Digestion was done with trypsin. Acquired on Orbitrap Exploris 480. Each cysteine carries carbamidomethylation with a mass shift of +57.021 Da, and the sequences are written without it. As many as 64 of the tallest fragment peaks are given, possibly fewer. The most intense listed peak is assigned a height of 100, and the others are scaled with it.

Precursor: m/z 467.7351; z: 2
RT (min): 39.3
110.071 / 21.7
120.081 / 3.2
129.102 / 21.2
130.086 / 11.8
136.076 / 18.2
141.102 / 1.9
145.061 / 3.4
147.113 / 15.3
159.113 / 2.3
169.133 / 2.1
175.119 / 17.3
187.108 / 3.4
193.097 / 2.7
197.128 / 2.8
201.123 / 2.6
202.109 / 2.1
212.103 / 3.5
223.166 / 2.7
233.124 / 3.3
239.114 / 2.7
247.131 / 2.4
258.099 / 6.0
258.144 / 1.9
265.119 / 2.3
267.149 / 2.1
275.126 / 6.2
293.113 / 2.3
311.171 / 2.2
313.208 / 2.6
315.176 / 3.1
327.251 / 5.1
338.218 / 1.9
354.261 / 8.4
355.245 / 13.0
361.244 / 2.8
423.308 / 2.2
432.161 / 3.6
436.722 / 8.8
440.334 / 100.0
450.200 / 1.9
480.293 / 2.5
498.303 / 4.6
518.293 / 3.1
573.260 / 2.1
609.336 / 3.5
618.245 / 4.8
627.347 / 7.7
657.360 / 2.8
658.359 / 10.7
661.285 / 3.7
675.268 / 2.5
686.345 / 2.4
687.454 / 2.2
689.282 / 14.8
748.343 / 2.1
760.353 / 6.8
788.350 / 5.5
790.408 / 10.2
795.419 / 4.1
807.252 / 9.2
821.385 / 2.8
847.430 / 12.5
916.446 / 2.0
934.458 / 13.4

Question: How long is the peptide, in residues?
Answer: Peptide length = 8 residues.

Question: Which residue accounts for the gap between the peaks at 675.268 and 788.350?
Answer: The residue matching the gap of 113.082 is leucine or isoleucine (L/I), residue mass 113.084.

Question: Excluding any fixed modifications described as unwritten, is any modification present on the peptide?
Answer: None.

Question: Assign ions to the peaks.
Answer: 110.071 Imm-H; 129.102 y1-H2O; 136.076 Imm-Y; 147.113 y1; 934.458 p; 847.430 y7; 130.086 y1-NH3; 790.408 y6; 627.347 y5; 788.350 b7; 498.303 y4; 609.336 y5-H2O; 145.061 b2; 361.244 y3; 675.268 b6; 480.293 y4-H2O

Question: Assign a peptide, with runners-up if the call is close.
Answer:
1. SGYEHTLK, probability 99%